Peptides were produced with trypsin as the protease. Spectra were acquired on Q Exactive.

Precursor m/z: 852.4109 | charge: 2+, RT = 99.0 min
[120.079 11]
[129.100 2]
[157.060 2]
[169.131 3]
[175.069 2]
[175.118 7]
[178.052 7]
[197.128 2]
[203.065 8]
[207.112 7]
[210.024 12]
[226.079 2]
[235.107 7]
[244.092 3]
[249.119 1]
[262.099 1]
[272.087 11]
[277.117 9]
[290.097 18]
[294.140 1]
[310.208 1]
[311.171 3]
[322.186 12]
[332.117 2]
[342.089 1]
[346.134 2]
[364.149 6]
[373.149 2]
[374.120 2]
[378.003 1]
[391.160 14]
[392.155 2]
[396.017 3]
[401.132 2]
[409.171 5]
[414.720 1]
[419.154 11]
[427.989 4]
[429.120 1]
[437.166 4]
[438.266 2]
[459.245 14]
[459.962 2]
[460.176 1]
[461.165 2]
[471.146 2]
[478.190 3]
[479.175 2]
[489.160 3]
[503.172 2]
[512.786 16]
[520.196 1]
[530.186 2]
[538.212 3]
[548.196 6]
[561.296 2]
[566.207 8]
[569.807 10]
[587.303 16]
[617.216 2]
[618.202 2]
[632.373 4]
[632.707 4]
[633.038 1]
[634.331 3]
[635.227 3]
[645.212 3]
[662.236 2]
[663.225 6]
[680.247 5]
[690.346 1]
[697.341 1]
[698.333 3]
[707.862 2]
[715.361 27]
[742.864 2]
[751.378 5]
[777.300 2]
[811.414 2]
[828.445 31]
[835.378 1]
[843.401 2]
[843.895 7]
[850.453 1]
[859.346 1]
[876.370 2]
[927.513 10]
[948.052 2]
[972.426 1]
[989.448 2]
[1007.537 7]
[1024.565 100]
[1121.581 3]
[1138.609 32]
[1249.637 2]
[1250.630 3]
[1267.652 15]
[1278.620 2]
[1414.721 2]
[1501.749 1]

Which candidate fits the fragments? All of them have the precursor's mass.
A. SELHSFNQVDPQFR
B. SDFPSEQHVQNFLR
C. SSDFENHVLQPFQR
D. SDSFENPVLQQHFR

D; SDSFENPVLQQHFR. The b and y ions that match come to 2 for A, 4 for B, 14 for C and 25 for D.

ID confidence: 0.99
Fragment ions:
- 120.08: F immonium
- 175.07: a2
- 175.12: y1
- 197.13: internal PV
- 203.07: b2
- 207.11: internal SF-CO
- 235.11: internal SF
- 244.09: internal EN
- 262.10: a3
- 272.09: b3-H2O
- 277.12: internal FE
- 290.10: b3
- 311.17: internal NPV
- 322.19: y2
- 364.15: internal SFE
- 373.15: internal FEN-H2O
- 391.16: internal FEN
- 409.17: a4
- 419.15: b4-H2O
- 437.17: b4
- 438.27: internal PVLQ
- 459.25: y3
- 478.19: internal SFEN
- 479.18: internal DSFE
- 512.79: y8++
- 538.21: a5
- 548.20: b5-H2O
- 561.30: y9-NH3++
- 566.21: b5
- 569.81: y9++
- 587.30: y4
- 634.33: y10++
- 662.24: b6-H2O
- 663.23: b6-NH3
- 680.25: b6
- 698.33: y5-NH3
- 707.86: y11++
- 715.36: y5
- 742.86: y12-NH3++
- 751.38: y12++
- 777.30: b7
- 811.41: y6-NH3
- 828.45: y6
- 843.40: prec-H2O++
- 843.90: prec-NH3++
- 859.35: b8-NH3
- 876.37: b8
- 927.51: y7
- 972.43: b9-NH3
- 989.45: b9
- 1007.54: y8-NH3
- 1024.57: y8
- 1121.58: y9-NH3
- 1138.61: y9
- 1249.64: y10-H2O
- 1250.63: y10-NH3
- 1267.65: y10
- 1414.72: y11
- 1501.75: y12